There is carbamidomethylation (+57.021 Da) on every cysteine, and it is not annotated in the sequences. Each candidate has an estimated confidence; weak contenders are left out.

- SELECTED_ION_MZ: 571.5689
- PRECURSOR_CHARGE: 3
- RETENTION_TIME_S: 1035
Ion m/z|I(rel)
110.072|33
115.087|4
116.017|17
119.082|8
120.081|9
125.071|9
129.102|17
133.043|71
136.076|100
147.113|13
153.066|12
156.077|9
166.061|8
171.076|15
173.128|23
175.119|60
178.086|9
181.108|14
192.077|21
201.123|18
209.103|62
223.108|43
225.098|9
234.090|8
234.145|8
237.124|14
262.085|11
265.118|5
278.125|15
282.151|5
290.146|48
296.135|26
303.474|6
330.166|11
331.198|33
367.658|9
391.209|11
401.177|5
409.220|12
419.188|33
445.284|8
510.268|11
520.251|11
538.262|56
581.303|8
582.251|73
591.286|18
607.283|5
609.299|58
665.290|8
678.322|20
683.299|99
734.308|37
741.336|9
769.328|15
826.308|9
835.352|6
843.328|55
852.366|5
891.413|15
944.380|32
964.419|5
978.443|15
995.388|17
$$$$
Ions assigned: 175.119 -> y1; 290.146 -> y2; 419.188 -> y3; 582.251 -> y4; 683.299 -> y5; 843.328 -> y6; 944.380 -> y7; 209.103 -> b2; 296.135 -> b3; 409.220 -> b4; 538.262 -> b5; 609.299 -> b6; 769.328 -> b7; 401.177 -> y3-H2O; 665.290 -> y5-H2O; 826.308 -> y6-NH3; 278.125 -> b3-H2O; 391.209 -> b4-H2O; 520.251 -> b5-H2O; 591.286 -> b6-H2O; 852.366 -> b8-H2O; 181.108 -> a2; 510.268 -> a5; 581.303 -> a6; 741.336 -> a7; 173.128 -> SL-CO internal; 201.123 -> SL internal; 225.098 -> HS internal; 234.090 -> CT-CO internal; 237.124 -> TY-CO internal; 262.085 -> CT internal; 265.118 -> TY internal; 330.166 -> SLE internal; 110.072 -> immonium H; 133.043 -> immonium C(cam); 136.076 -> immonium Y
Proposed peptide: AHSLEACTCTYEDR 99%
Modifications: only the fixed ones
Formula: C68H105N21O27S2
Explained intensity: 73%
Cleavages seen: 12 of 13
Protein's organism: Homo sapiens
Observed mass: 1711.685 Da
Termini: one end was not made by the enzyme

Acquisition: The sample was taken from Homo sapiens. The sample: material: sputum. Digestion was done with trypsin. The experiment used Q Exactive HF as its mass spectrometer.